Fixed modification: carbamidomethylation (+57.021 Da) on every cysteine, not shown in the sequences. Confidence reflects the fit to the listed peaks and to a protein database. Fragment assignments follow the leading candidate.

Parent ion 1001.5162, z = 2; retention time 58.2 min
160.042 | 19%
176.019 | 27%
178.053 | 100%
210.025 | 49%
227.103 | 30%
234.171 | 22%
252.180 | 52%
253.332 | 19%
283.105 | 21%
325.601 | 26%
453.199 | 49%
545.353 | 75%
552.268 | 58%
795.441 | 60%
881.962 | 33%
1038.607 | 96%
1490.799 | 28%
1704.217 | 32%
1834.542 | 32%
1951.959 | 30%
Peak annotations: 234.171: y2-H2O; 252.180: y2; 453.199: internal EPPE; 545.353: y5; 552.268: internal PPEEV; 795.441: y15^2; 1038.607: y10
Proposed sequence: EGPEPPEEVPPPTTPPVPK(+8.01) - 0.60

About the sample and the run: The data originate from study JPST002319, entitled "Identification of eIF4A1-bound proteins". The sample comes from Homo sapiens. Digestion of the proteins employed trypsin. These spectra were measured on Q Exactive.